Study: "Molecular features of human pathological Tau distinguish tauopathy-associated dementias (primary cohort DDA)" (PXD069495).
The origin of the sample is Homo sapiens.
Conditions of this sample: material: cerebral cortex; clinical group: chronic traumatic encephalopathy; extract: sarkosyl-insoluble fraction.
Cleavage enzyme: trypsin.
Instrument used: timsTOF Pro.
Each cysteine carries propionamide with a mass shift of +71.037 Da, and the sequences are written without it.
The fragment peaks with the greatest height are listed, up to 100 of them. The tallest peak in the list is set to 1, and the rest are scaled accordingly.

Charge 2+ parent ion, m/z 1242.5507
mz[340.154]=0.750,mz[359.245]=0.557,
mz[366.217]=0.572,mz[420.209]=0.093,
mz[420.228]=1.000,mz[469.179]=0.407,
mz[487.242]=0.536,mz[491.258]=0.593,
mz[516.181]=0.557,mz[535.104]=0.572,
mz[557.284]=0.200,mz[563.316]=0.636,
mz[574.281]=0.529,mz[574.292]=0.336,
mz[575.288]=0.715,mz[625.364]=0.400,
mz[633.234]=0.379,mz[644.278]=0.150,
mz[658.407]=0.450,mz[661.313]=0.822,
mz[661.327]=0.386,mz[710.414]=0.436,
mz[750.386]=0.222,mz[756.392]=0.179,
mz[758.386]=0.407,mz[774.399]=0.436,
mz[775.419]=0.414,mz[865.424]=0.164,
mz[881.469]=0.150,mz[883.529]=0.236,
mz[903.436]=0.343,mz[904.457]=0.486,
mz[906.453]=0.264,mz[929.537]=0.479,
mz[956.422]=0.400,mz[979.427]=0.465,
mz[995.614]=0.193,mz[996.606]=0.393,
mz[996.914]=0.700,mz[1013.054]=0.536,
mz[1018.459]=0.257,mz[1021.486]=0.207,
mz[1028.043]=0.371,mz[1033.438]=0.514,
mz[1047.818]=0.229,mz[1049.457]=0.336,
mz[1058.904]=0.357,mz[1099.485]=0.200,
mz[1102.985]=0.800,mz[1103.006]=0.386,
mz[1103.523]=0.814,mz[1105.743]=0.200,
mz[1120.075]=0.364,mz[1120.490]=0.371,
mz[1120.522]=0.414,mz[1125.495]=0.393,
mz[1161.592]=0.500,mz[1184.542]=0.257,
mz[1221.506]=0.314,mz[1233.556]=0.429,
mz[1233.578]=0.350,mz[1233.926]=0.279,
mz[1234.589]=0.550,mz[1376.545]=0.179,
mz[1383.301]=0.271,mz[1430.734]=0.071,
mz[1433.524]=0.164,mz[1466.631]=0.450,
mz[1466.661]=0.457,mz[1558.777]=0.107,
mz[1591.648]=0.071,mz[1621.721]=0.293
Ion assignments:
y3 +WSK	420.228
y4 +A	491.258
y10	1221.506
y19²⁺	1103.006
y20²⁺ +Y	1184.542
b5	574.292
b6 +S	661.313
b7 +I	774.399
b8 +E	903.436
b9 +D	1018.459
b7-H2O	756.392
parent-NH3²⁺	1233.556
Best candidate: DYPVVSIEDPFDQDDWAAWSK picked at isotope +1
Conf.: 50%
Next best: DYPVVSIEDPFDQ[+0.9840]DDWAAWSK (20%)